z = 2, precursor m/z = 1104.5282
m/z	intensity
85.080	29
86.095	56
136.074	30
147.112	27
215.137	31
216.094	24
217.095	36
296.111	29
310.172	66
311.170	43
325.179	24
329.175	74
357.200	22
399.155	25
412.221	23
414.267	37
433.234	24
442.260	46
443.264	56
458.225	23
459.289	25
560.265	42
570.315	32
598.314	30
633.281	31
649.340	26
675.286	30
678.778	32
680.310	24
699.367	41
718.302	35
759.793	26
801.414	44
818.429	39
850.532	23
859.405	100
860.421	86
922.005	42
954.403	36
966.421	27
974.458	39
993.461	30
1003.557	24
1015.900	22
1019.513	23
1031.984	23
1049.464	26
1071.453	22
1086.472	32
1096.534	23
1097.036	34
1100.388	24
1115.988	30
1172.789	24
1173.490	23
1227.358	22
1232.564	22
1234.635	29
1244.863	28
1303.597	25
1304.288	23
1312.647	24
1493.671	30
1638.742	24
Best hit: ITNLQFTSSLEDPTTSYYK
ID confidence: 99%
Not ruled out: nothing close
Mods: none | Formula: C99H150N22O35 | Precursor mass error: -9.8 ppm | Explained intensity: 40% | Order not fixed by the main ion series: I1-T2, F6-T7, S9-E11, P13-T15, S16-Y17
Annotation:
ion	m/z
y1	147.112
y2	310.172
y4	560.265
y7	859.405
y8	974.458
y11	1303.597
y14	1638.742
b2	215.137
b3	329.175
b4	442.260
b5	570.315
b7	818.429
b11	1234.635
y9-NH3	1086.472
b3-H2O	311.170
b6-H2O	699.367
b7-NH3	801.414
a4	414.267
L/I immonium	86.095
Y immonium	136.074

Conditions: This sample is of Sus scrofa domesticus origin. Conditions of this sample: strain: Large White x Landrace crossbred sows; time: day 6 after onset of estrus or insemination; method: Agilent 6550 Q-TOF, reversed-phase C18, positive ESI, auto MS/MS. Enzymatic digestion was performed using trypsin. Which fragmentation method? CID.